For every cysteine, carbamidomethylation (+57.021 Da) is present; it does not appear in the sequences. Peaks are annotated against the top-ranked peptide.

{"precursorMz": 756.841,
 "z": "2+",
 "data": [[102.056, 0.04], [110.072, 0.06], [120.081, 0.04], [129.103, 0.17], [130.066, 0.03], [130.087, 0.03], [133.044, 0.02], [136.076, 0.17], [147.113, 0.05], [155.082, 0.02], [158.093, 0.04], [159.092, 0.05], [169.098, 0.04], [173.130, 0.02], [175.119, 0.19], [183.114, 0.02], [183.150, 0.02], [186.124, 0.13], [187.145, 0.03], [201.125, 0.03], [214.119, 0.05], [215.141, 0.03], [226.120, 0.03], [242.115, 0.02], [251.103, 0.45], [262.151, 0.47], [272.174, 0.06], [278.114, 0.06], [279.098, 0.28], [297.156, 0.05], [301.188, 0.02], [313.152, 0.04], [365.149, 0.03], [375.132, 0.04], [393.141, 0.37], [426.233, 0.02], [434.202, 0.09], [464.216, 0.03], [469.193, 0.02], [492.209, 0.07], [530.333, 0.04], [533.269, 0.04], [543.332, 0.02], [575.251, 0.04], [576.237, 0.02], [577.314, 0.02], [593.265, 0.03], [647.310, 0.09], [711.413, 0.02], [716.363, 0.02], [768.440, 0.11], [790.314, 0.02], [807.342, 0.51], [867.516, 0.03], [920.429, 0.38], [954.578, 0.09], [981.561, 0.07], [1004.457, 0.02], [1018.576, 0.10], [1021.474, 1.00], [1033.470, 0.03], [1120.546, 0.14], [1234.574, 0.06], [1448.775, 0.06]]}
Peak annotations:
133.044	imm C(cam)
136.076	imm Y
158.093	y1-NH3
173.130	int. VT-CO
175.119	y1
183.114	int. VT-H2O
186.124	int. NV-CO
187.145	int. TI-CO
201.125	int. VT
214.119	int. NV
215.141	int. TI
251.103	a2
262.151	y2
278.114	int. YN
279.098	b2
365.149	a3
375.132	b3-H2O
393.141	b3
434.202	y4
464.216	a4
492.209	b4
533.269	y5
575.251	b5-H2O
576.237	b5-NH3
647.310	y6
790.314	y7-NH3
807.342	y7
920.429	y8
1004.457	y9-NH3
1021.474	y9
1120.546	y10
Top hit: DYNVTICNVGDSR
Confidence: near certain
Next best: none found
Modified residues: only the fixed ones | Theoretical neutral mass: 1511.6675 Da | Intensity explained: 76% | Cleavages seen: 10 of 12 | Source protein: Protein phosphatase 2C, putative (Tb06.28P18.780, Q585N1) | Location: 117-129

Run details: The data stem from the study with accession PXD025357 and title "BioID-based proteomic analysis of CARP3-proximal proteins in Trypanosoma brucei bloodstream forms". The sample is from Trypanosoma brucei. The study asks which proteins lie close to the flagellar tip protein CARP3, which is needed for social motility and tsetse fly salivary gland colonization in Trypanosoma brucei. Sample details: material: cells; time: bloodstream form. Protease used: trypsin. Measured on Q Exactive. These are deconvoluted peaks, so an ion of higher charge, the precursor included, can appear at its 1+ m/z.